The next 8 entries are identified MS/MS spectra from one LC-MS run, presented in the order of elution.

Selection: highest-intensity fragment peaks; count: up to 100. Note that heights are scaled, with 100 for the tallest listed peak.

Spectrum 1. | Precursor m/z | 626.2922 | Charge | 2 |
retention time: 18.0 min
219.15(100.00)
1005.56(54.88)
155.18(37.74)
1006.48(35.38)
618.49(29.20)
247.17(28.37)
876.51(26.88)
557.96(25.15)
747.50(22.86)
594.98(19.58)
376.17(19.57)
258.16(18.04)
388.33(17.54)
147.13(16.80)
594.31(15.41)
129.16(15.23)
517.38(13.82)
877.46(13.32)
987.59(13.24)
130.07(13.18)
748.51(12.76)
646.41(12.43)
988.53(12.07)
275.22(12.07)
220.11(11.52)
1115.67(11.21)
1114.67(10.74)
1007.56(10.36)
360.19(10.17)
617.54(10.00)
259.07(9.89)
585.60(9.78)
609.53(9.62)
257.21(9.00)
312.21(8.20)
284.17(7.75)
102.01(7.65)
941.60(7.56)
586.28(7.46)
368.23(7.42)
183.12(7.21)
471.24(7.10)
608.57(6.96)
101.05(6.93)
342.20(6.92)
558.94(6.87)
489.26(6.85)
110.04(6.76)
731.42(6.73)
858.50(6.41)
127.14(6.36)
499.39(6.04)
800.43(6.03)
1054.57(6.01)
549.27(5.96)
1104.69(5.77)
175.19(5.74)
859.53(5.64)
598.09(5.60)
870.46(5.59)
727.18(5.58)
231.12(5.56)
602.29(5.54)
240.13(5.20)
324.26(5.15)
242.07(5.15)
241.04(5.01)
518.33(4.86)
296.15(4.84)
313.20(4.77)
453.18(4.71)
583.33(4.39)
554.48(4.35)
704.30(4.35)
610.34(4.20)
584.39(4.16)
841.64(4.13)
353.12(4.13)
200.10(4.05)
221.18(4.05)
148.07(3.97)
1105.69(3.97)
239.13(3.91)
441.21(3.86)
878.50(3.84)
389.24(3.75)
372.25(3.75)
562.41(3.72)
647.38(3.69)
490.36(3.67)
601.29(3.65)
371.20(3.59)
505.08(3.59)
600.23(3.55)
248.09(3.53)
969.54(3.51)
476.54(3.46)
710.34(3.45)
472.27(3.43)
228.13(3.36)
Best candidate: M(ox)VEETEELQK
Match confidence: 0.99
Mods: oxidation on M1
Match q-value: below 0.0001
Order not fixed by the main ion series: none
Assignments: 129.16 y1-H2O, 147.13 y1, 219.15 a2, 247.17 b2, 257.21 y2-H2O, 258.16 y2-NH3, 275.22 y2, 376.17 b3, 388.33 y3, 389.24 y3 M+1, 499.39 y4-H2O, 517.38 y4, 518.33 y4 M+1, 617.54 precursor-H2O^2, 646.41 y5, 647.38 y5 M+1, 747.50 y6, 748.51 y6 M+1, 858.50 y7-H2O, 876.51 y7, 877.46 y7 M+1, 987.59 y8-H2O, 1005.56 y8, 1006.48 y8 M+1, 1104.69 y9

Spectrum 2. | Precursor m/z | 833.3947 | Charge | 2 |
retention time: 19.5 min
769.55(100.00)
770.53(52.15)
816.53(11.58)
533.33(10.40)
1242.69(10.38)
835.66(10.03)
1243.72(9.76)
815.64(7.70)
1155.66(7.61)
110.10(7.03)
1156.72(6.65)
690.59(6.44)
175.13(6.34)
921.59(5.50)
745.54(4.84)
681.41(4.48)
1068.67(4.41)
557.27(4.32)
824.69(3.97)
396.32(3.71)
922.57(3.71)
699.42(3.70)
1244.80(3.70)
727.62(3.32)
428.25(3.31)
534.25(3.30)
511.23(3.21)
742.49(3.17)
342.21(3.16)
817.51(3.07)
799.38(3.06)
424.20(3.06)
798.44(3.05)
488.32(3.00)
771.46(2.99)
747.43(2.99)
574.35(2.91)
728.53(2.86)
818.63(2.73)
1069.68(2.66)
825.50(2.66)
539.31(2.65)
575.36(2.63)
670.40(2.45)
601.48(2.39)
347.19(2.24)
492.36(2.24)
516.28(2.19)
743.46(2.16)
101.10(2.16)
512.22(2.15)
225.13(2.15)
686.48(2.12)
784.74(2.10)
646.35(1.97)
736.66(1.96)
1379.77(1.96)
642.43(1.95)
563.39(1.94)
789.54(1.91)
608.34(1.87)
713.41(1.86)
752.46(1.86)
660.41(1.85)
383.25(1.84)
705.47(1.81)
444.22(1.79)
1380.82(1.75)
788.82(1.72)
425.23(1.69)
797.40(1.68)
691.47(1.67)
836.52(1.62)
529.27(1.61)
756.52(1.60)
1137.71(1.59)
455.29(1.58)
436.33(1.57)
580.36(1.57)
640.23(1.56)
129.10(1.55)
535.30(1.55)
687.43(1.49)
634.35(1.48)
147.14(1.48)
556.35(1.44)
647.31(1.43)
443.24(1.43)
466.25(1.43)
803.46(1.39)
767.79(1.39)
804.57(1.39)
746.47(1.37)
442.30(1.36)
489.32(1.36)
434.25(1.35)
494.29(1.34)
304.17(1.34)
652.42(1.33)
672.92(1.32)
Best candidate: ASQHSSFSSTLPSSSR
Match confidence: 0.99
Mods: none
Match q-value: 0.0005
Order not fixed by the main ion series: A1-Q3, T10-L11, P12-S15
Assignments: 110.10 imm. H, 175.13 y1, 396.32 a4, 424.20 b4, 511.23 b5, 516.28 y5-NH3, 533.33 y5, 534.25 y5 M+1, 690.59 y13^2, 747.43 y7, 816.53 y8-H2O, 921.59 y9, 922.57 y9 M+1, 1068.67 y10, 1069.68 y10 M+1, 1155.66 y11, 1156.72 y11 M+1, 1242.69 y12, 1243.72 y12 M+1

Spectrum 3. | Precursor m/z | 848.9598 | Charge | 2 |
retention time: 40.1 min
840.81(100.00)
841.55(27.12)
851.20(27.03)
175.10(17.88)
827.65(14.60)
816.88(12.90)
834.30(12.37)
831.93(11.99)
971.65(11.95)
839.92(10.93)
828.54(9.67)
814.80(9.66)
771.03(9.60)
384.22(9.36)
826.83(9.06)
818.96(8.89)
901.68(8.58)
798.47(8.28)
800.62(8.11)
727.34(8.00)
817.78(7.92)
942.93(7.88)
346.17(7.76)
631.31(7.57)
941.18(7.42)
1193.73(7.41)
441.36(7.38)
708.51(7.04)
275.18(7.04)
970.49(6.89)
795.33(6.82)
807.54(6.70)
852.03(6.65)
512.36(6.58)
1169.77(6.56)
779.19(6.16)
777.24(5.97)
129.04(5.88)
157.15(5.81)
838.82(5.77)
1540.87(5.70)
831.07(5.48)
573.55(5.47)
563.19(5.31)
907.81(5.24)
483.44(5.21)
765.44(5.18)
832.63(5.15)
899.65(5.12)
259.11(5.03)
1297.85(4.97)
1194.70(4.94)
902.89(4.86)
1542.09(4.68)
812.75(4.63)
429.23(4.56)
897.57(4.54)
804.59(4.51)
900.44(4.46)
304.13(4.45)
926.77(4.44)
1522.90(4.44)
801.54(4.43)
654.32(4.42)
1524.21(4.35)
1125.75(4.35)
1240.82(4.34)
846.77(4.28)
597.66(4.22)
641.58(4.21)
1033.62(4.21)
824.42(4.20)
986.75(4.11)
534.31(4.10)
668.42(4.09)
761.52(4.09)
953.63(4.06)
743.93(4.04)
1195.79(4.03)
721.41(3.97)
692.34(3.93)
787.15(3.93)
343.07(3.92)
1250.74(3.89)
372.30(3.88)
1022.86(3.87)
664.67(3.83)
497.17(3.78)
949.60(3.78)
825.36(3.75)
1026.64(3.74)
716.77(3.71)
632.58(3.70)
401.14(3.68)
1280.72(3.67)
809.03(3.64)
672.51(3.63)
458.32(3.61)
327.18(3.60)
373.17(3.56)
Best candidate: RFISPAQVAPTAGPER
Match confidence: 0.99
Mods: none
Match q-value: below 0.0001
Order not fixed by the main ion series: F2-I3, P5-A6, P10-A12, P14-E15
Assignments: 129.04 a1, 157.15 y1-H2O, 175.10 y1, 384.22 y3-NH3, 401.14 y3, 458.32 y4, 512.36 y5-NH3, 654.32 b6-H2O, 672.51 b6, 727.34 y7, 771.03 y15^2, 798.47 y8, 800.62 b7, 801.54 b7 M+1, 839.92 precursor-H2O^2, 840.81 precursor-NH3^2, 897.57 y9, 899.65 b8, 953.63 b9-NH3, 970.49 b9, 1193.73 y12, 1194.70 y12 M+1, 1280.72 y13, 1540.87 y15

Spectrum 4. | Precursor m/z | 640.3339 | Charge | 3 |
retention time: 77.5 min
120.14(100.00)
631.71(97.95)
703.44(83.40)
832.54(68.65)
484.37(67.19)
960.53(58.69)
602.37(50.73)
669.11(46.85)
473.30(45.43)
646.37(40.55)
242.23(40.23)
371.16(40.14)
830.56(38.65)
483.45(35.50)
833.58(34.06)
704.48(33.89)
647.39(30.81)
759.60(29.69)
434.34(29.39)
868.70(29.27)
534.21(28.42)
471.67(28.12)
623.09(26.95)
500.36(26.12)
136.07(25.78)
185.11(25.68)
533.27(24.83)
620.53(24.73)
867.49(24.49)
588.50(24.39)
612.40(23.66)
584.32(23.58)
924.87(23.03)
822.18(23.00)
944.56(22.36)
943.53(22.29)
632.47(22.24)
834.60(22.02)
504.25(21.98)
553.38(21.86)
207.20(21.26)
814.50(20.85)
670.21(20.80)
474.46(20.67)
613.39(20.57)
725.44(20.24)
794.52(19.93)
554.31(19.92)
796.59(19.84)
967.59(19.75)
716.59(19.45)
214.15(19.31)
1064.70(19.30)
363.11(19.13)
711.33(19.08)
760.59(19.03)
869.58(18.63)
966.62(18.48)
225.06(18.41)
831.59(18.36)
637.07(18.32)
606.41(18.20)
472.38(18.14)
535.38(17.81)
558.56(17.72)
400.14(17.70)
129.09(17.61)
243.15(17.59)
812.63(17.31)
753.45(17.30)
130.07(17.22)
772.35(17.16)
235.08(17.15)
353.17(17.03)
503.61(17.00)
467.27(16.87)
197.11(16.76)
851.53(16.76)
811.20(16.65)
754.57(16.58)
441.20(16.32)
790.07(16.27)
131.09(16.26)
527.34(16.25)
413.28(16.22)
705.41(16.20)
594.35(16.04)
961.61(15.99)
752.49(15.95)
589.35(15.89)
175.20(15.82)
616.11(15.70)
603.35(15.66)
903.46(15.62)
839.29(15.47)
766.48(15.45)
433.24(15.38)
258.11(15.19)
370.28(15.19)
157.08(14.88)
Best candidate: LQQLELSFQETEANLR
Match confidence: 0.99
Mods: none
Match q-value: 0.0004
Order not fixed by the main ion series: S7-F8, N14-L15
Assignments: 120.14 imm. F, 175.20 y1, 242.23 b2, 370.28 b3, 473.30 y4, 483.45 b4, 594.35 b5-H2O, 602.37 y5, 603.35 y5 M+1, 612.40 b5, 703.44 y6, 704.48 y6 M+1, 725.44 b6, 759.60 b13^2, 794.52 b7-H2O, 814.50 y7-H2O, 832.54 y7, 833.58 y7 M+1, 903.46 y15^2, 960.53 y8, 961.61 y8 M+1

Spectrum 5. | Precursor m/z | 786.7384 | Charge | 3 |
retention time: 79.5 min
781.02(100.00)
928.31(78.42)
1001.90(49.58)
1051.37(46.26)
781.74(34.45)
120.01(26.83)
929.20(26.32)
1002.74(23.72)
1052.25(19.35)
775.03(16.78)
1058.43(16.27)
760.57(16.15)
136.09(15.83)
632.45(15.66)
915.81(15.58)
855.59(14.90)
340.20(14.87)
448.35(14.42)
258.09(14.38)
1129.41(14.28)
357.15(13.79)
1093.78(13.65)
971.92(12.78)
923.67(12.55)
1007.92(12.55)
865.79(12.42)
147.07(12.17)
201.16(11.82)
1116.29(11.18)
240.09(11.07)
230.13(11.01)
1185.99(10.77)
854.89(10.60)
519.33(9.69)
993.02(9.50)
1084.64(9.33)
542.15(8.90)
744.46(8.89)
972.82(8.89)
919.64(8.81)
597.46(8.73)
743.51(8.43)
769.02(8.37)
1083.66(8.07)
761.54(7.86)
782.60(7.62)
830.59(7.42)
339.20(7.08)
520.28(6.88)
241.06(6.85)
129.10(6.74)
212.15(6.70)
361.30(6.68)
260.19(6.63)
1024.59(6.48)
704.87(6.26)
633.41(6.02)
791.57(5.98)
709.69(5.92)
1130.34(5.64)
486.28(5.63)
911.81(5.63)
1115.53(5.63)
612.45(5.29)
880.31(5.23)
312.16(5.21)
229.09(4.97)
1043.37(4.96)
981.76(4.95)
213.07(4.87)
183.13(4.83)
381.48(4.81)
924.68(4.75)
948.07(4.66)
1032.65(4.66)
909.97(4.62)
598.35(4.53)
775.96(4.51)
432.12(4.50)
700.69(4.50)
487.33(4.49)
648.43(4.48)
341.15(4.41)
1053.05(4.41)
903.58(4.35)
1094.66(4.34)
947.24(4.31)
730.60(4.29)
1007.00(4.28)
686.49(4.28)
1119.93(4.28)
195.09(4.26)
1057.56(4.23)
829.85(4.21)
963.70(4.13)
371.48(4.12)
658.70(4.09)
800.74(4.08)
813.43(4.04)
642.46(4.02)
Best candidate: QEVFPVREDFSTYQLASTIK
Match confidence: 0.99
Mods: none
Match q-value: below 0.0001
Order not fixed by the main ion series: P5-S11, T18-I19
Assignments: 120.01 imm. F, 136.09 imm. Y, 147.07 y1, 230.13 a2, 240.09 b2-H2O, 258.09 b2, 339.20 b3-H2O, 340.20 b3-NH3, 357.15 b3, 361.30 y3, 448.35 y4, 486.28 b4-H2O, 519.33 y5, 632.45 y6, 633.41 y6 M+1, 744.46 y19^3, 760.57 y7, 761.54 y7 M+1, 781.02 precursor-H2O^3, 923.67 y8, 924.68 y8 M+1, 928.31 y16^2, 1001.90 y17^2, 1024.59 y9, 1051.37 y18^2, 1083.66 b9-NH3

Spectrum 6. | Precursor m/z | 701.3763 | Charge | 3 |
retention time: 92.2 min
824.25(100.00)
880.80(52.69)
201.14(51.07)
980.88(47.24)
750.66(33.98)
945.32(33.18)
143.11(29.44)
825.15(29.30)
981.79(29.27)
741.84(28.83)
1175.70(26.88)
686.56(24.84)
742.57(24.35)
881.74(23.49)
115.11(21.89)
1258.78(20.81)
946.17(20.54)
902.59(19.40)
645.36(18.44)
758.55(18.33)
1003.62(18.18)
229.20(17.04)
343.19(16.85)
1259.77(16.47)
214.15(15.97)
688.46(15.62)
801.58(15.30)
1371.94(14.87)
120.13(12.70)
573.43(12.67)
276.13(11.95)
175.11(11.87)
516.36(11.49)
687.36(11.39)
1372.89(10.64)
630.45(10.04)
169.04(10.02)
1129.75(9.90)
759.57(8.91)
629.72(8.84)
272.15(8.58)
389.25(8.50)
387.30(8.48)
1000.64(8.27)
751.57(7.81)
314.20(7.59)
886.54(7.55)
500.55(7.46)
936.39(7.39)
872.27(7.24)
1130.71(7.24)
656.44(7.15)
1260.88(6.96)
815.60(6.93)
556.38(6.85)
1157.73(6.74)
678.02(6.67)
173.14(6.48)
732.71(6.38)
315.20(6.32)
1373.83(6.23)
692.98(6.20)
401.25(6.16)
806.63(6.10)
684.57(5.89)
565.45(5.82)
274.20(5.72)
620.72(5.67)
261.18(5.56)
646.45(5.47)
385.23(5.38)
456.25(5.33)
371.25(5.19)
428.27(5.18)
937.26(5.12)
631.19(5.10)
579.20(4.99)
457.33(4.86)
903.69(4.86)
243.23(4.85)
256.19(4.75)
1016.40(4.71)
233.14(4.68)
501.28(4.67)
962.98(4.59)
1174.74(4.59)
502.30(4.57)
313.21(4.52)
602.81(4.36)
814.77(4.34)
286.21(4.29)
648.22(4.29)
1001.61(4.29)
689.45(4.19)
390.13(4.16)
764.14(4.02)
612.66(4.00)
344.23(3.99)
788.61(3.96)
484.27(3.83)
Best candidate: AAAELFQIEENKIEEVLR
Match confidence: 0.99
Mods: none
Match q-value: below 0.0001
Order not fixed by the main ion series: V16-L17
Assignments: 115.11 a2, 120.13 imm. F, 143.11 b2, 175.11 y1, 214.15 b3, 343.19 b4, 387.30 y3, 428.27 a5, 456.25 b5, 516.36 y4, 565.45 y9^2, 629.72 y10^2, 645.36 y5, 646.45 y5 M+1, 686.56 y11^2, 750.66 y12^2, 758.55 y6, 759.57 y6 M+1, 824.25 y13^2, 880.80 y14^2, 886.54 y7, 945.32 y15^2, 980.88 y16^2, 1000.64 y8, 1001.61 y8 M+1, 1129.75 y9, 1130.71 y9 M+1, 1258.78 y10, 1259.77 y10 M+1

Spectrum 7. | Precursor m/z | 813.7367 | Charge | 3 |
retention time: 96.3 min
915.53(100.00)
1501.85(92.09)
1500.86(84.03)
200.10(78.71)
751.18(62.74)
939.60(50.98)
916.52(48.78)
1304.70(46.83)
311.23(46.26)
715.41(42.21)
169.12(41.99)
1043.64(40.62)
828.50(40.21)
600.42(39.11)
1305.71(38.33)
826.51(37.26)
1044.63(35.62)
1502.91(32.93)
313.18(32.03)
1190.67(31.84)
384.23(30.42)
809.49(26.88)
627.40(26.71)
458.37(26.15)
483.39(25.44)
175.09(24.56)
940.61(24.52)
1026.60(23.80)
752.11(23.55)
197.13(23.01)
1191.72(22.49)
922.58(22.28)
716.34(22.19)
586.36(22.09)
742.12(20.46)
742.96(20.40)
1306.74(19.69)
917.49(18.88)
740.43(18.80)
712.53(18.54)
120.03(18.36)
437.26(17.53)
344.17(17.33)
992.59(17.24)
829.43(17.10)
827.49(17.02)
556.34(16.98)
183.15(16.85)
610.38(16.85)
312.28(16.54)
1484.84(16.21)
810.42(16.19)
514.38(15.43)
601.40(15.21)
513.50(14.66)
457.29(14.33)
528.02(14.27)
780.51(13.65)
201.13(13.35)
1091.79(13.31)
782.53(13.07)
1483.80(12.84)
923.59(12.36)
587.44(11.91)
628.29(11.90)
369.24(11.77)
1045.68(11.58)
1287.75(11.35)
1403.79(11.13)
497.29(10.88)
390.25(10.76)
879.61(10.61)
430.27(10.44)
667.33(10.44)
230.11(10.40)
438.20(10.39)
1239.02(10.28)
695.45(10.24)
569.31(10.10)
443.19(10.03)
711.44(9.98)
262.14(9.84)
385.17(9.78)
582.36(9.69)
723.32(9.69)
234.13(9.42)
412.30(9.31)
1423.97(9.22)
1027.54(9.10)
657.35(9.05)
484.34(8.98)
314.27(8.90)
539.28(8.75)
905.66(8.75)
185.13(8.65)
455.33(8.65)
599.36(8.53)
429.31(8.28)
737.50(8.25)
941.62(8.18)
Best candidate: AQIAVDNNIPVNFQSLDYFDR
Match confidence: 0.99
Mods: none
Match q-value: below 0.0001
Order not fixed by the main ion series: A1-Q2, D6-N7, F19-D20
Assignments: 175.09 y1, 183.15 b2-NH3, 200.10 b2, 313.18 b3, 384.23 b4, 385.17 b4 M+1, 437.26 y3, 458.37 y7^2, 483.39 b5, 484.34 b5 M+1, 582.36 y4-H2O, 600.42 y4, 601.40 y4 M+1, 695.45 b7-NH3, 712.53 b7, 715.41 y5, 716.34 y5 M+1, 751.18 y12^2, 809.49 b8-NH3, 810.42 b8-NH3 M+1, 826.51 b8, 827.49 b8 M+1, 828.50 y6, 829.43 y6 M+1, 915.53 y7, 916.52 y7 M+1, 922.58 b9-NH3, 923.59 b9-NH3 M+1, 939.60 b9, 940.61 b9 M+1, 1026.60 y8-NH3, 1027.54 y8-NH3 M+1, 1043.64 y8, 1190.67 y9, 1191.72 y9 M+1, 1304.70 y10, 1305.71 y10 M+1, 1403.79 y11, 1483.80 y12-NH3, 1500.86 y12, 1501.85 y12 M+1

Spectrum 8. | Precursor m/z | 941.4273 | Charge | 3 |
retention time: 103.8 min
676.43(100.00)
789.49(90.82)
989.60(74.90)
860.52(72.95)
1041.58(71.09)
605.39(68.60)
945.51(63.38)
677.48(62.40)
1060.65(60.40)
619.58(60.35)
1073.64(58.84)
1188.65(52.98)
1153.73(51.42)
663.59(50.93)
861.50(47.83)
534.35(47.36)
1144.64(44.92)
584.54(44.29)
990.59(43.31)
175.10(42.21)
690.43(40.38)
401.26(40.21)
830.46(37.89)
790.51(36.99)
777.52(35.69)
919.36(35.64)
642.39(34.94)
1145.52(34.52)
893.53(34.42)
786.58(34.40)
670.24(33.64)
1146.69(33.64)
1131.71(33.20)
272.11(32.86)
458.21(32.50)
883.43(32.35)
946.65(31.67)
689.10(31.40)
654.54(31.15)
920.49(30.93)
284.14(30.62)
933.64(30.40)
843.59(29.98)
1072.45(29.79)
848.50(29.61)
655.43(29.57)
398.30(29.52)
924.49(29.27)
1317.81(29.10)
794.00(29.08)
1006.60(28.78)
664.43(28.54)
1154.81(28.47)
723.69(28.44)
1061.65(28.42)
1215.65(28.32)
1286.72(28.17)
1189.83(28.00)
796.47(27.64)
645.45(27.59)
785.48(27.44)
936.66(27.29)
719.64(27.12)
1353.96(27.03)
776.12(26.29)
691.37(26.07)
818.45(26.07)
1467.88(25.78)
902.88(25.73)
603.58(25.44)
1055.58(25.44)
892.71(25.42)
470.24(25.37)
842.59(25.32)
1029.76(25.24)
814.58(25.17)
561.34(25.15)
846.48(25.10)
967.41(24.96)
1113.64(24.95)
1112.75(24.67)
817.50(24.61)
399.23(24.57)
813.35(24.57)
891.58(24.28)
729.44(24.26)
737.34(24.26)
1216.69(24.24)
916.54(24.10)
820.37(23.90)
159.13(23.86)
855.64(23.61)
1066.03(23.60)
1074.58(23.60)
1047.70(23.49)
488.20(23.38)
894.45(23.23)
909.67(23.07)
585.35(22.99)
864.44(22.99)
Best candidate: ESAEAMASAAQSELEEGAAEAIAAETER
Match confidence: 0.99
Mods: none
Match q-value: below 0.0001
Order not fixed by the main ion series: E1-A5, M6-A7, Q11-L14, E25-E27
Assignments: 175.10 y1, 470.24 b5-H2O, 488.20 b5, 534.35 y4, 605.39 y5, 676.43 y6, 689.10 b14^2, 690.43 b7, 777.52 b8, 789.49 y7, 790.51 y7 M+1, 830.46 b9-H2O, 846.48 b17^2, 848.50 b9, 860.52 y8, 861.50 y8 M+1, 919.36 b10, 989.60 y9, 990.59 y9 M+1, 1060.65 y10, 1061.65 y10 M+1, 1113.64 y11-H2O, 1131.71 y11, 1188.65 y12, 1189.83 y12 M+1, 1317.81 y13

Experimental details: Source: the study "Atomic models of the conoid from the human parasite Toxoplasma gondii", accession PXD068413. The sample was obtained from Toxoplasma gondii. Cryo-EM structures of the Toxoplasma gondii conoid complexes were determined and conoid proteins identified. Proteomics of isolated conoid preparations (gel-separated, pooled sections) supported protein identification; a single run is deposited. Cleaved with trypsin. Spectra from Orbitrap Eclipse. The fragment scans are low resolution (about ±0.5 m/z).